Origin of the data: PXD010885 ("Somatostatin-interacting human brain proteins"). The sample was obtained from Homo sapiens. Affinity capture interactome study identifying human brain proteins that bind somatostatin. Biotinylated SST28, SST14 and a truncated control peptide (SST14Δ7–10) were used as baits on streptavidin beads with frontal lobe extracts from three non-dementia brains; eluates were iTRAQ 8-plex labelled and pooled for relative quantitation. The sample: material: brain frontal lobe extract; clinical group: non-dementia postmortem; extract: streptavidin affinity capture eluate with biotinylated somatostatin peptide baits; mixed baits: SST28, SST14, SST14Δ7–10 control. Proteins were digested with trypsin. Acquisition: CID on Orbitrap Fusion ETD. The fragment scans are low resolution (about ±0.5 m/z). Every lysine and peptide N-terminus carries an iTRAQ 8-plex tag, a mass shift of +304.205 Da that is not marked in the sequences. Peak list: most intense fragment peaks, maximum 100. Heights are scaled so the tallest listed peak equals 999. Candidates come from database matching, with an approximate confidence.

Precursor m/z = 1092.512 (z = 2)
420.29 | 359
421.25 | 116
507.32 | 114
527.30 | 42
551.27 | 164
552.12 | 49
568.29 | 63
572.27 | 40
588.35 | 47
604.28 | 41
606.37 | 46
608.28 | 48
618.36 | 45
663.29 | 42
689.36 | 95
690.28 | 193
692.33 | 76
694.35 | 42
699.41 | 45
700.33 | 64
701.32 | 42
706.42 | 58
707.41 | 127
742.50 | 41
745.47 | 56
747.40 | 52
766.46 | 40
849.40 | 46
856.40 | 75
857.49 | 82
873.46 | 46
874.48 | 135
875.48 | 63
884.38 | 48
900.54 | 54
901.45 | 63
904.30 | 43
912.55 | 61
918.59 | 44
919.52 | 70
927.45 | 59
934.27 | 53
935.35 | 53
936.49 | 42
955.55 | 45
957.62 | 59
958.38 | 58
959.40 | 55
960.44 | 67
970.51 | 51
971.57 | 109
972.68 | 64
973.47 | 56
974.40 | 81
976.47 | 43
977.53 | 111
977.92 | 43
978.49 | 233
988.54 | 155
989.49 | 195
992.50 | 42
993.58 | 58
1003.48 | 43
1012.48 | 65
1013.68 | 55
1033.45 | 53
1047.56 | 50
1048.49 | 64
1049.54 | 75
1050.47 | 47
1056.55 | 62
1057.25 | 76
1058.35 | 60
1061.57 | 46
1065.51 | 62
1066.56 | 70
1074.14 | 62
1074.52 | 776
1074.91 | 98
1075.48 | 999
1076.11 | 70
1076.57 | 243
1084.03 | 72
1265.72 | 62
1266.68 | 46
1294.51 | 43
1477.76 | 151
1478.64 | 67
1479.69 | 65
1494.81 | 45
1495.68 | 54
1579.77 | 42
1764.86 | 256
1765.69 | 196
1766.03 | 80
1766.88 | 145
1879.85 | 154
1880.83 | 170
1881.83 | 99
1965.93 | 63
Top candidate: N[+0.9840]SVTPDMMEEMYK
Conf.: 90%
Also possible: nothing close
Formula: C79[13C]14H150N20[15N]2O31S3
Calculated monoisotopic mass: 2183.0410 Da
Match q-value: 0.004
Species: Homo sapiens
Stretches of unproven order: P5-D6, M11-K13
Explained peaks: 420.29 -> b1, 1764.86 -> y12, 1765.69 -> y12 isotope, 690.28 -> b4-NH3, 1477.76 -> y9, 874.48 -> y4, 707.41 -> b4, 421.25 -> b1 isotope, 507.32 -> b2, 689.36 -> b4-H2O, 857.49 -> y4-NH3, 856.40 -> y4-H2O, 919.52 -> b6, 1478.64 -> y9 isotope, 901.45 -> b6-H2O, 875.48 -> y4 isotope, 1265.72 -> y7, 745.47 -> y3, 1033.45 -> b7-NH3, 588.35 -> b3-H2O, 606.37 -> b3, 1266.68 -> y7 isotope, 1003.48 -> y5